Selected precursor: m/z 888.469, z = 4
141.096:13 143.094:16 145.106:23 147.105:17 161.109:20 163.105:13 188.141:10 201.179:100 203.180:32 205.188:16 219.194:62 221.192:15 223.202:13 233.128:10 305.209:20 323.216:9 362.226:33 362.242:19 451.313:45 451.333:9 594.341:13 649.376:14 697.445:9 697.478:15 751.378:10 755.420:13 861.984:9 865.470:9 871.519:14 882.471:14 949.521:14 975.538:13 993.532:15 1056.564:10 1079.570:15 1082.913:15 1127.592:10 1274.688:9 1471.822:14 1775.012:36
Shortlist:
- [+304.2054]-GPYEGGK[+304.2054]PDATFSFK[+304.2054]DEDFVK[+304.2054]	90%
Theoretical neutral mass: 3549.9066 Da; Bond coverage: 6 of 20; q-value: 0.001; Organism: Arachis hypogaea
Peaks accounted for:
141.096 13 ?
143.094 16 ?
145.106 23 ?
147.105 17 ?
161.109 20 ?
163.105 13 ?
188.141 10 ?
201.179 100 ?
203.180 32 ?
205.188 16 ?
219.194 62 ?
221.192 15 ?
223.202 13 ?
233.128 10 ?
305.209 20 ?
323.216 9 ?
362.226 33 ?
362.242 19 ?
451.313 45 y1+
451.333 9 ?
594.341 13 ?
649.376 14 b7++
697.445 9 y3+
697.478 15 ?
751.378 10 ?
755.420 13 b9++
861.984 9 y9++
865.470 9 ?
871.519 14 ?
882.471 14 ?
949.521 14 ?
975.538 13 ?
993.532 15 ?
1056.564 10 y6+
1079.570 15 ?
1082.913 15 ?
1127.592 10 y14++
1274.688 9 ?
1471.822 14 y7-NH3+
1775.012 36 ?

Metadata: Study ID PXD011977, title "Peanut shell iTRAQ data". Source species: Arachis hypogaea. Enzymatic digestion was performed using trypsin. The measurements were made on TripleTOF 5600.